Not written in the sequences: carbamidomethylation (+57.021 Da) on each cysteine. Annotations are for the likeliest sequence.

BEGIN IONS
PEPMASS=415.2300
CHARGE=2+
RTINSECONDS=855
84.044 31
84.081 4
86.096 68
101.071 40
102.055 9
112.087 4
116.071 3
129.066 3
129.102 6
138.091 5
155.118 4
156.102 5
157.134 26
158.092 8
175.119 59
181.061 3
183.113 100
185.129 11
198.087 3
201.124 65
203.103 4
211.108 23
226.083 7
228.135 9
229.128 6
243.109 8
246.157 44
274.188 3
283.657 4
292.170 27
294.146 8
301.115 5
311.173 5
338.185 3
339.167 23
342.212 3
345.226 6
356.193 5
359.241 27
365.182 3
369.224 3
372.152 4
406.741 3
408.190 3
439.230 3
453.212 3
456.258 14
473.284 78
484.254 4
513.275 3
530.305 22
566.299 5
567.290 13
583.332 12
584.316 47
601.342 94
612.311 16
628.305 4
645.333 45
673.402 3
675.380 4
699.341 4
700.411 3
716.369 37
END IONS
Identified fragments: 86.096 -> imm(L/I); 175.119 -> y1+; 645.333 -> y6+; 716.369 -> y7+; 157.134 -> a2+; 530.305 -> y5+; 185.129 -> b2+; 158.092 -> y1-NH3+; 345.226 -> y3+; 356.193 -> internal NAAV; 301.115 -> internal ADN; 112.087 -> imm(R-NH3); 699.341 -> y7-NH3+; 372.152 -> internal ADNA; 628.305 -> y6-NH3+; 274.188 -> y2+; 513.275 -> y5-NH3+
Top candidate: LADNAAVR
Assignment confidence: probable
Other possibilities: n/a
PTMs: none | Monoisotopic mass: 828.4454 Da | Error: +0.1 ppm | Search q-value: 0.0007 | Protein match: AT hook motif-containing protein (TGME49_309250, S8ESA1) | Taxon: Toxoplasma gondii | Residues whose order the peaks leave open: N4-A5
Another precursor seems to contribute: EVQNLAR (2+, m/z 415.23): 246.157 -> y2+; 359.241 -> y3+; 473.284 -> y4+; 601.342 -> y5+; 700.411 -> y6+

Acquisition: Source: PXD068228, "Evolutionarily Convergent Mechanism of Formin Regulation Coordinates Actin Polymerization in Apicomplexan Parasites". Organism of origin: Toxoplasma gondii ME49. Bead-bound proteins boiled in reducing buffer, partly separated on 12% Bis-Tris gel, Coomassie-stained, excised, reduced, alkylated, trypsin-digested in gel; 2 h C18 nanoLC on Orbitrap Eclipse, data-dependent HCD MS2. Sample details: strain: ME49; extract: in-gel tryptic digest. The peptides result from digestion with trypsin. Data were collected on Orbitrap Eclipse.